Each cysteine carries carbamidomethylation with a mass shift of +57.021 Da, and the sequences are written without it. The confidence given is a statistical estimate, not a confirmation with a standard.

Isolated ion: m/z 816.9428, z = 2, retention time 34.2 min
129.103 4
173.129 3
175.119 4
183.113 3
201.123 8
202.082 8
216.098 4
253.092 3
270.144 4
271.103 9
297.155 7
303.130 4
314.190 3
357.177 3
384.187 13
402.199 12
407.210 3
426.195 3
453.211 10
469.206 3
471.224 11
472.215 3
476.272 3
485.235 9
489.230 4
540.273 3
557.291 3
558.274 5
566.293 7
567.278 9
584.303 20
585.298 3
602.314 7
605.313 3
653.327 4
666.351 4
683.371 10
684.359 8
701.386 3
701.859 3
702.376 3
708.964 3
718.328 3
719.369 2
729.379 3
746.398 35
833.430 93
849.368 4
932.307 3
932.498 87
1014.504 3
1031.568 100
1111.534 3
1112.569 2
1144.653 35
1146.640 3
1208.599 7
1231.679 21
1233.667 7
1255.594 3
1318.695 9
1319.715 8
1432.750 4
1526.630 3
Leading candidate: VTNSSIVVSPKMTRN
Reliability: 0.99
Molecular formula: C68H121N21O23S; Theoretical neutral mass: 1631.8665 Da; Error: +2.8 ppm; Matched intensity: 74%; Bond coverage: 7 of 14; Taxon: Homo sapiens; Residues whose order the peaks leave open: V1-T2, N3-S4, P10-N15
What each peak is:
mz,ion
173.129,a(2)
183.113,b(2)-H2O
201.123,b(2)
202.082,int. NS
216.098,int. TN
297.155,b(3)-H2O
303.130,int. TNS
384.187,b(4)-H2O
402.199,b(4)
471.224,b(5)-H2O
489.230,b(5)
584.303,b(6)-H2O
602.314,b(6)
683.371,b(7)-H2O
684.359,b(7)-NH3
701.386,b(7)
746.398,y(6)
833.430,y(7)
932.498,y(8)
1031.568,y(9)
1144.653,y(10)
1231.679,y(11)
1432.750,y(13)

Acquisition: Species: Homo sapiens. MS/MS fragmentation: HCD.